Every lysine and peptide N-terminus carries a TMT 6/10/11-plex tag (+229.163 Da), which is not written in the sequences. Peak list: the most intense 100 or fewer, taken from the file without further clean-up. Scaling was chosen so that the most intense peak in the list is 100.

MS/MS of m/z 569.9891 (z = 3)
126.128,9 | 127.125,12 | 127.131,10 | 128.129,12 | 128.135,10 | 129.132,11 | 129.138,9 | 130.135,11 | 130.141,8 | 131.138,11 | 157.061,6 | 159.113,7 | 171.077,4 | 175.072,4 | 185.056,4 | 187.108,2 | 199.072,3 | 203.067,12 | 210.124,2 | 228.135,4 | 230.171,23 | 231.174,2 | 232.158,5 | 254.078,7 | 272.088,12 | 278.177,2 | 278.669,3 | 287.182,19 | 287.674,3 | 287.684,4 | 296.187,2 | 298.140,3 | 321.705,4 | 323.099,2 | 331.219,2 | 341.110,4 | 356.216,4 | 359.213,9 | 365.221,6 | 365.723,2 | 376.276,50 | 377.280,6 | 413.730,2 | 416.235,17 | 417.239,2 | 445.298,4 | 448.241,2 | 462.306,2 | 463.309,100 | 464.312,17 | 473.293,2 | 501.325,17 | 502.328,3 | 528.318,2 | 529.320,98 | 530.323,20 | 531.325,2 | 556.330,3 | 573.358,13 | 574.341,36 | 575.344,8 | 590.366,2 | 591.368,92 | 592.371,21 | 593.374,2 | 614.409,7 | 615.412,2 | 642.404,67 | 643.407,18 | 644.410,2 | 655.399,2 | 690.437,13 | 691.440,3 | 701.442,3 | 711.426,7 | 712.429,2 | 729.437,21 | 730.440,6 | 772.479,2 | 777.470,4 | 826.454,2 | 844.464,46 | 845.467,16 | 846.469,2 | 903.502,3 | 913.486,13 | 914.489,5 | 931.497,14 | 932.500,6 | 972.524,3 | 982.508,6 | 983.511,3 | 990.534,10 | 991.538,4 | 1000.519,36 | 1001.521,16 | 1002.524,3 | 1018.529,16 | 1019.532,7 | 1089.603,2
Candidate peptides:
  EGLLSDSSVQSK | 99%
Modified residues: only the fixed ones
Theoretical neutral mass: 1706.9456 Da
Explained intensity: 92%
Cleavages seen: 11 of 11
Precursor neutral mass: 1706.945 Da
Residues the ladder does not order: none
Labelled peaks: 376.276 -> y1, 463.309 -> y2, 232.158 -> y2^2, 591.368 -> y3, 296.187 -> y3^2, 690.437 -> y4, 777.470 -> y5, 359.213 -> b1, 416.235 -> b2, 529.320 -> b3, 642.404 -> b4, 729.437 -> b5, 844.464 -> b6, 931.497 -> b7, 1018.529 -> b8, 445.298 -> y2-H2O, 573.358 -> y3-H2O, 574.341 -> y3-NH3, 287.182 -> y3-H2O^2, 287.674 -> y3-NH3^2, 711.426 -> b5-H2O, 826.454 -> b6-H2O, 913.486 -> b7-H2O, 1000.519 -> b8-H2O, 331.219 -> a1, 501.325 -> a3, 614.409 -> a4, 701.442 -> a5, 903.502 -> a7, 990.534 -> a8, 157.061 -> int. SS-H2O, 159.113 -> int. SV-CO, 175.072 -> int. SS, 185.056 -> int. SD-H2O, 187.108 -> int. SV, 203.067 -> int. SD, 228.135 -> int. VQ, 230.171 -> whole tag, 126.128 -> tag reporter, 127.125 -> tag reporter, 127.131 -> tag reporter, 128.129 -> tag reporter, 128.135 -> tag reporter, 129.132 -> tag reporter, 129.138 -> tag reporter, 130.135 -> tag reporter, 130.141 -> tag reporter, 131.138 -> tag reporter, 231.174 -> whole tag+i, 287.684 -> y3-H2O^2+i, 377.280 -> y1+i, 417.239 -> b2+i, 464.312 -> y2+i, 502.328 -> a3+i, 530.323 -> b3+i, 531.325 -> b3+2i, 575.344 -> y3-NH3+i, 592.371 -> y3+i, 593.374 -> y3+2i, 615.412 -> a4+i, 643.407 -> b4+i, 644.410 -> b4+2i, 691.440 -> y4+i, 712.429 -> b5-H2O+i, 730.440 -> b5+i, 845.467 -> b6+i, 846.469 -> b6+2i, 914.489 -> b7-H2O+i, 932.500 -> b7+i, 991.538 -> a8+i, 1001.521 -> b8-H2O+i, 1002.524 -> b8-H2O+2i, 1019.532 -> b8+i

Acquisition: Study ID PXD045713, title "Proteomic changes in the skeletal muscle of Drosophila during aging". Sampled organism(s): Drosophila melanogaster. Sample details: run type: fraction series; strain: w1118; material: thorax (skeletal muscle), male; mixed conditions: age 1 week and 8 weeks; fraction: 14. The protease used was trypsin. These are HCD spectra acquired on Orbitrap Fusion.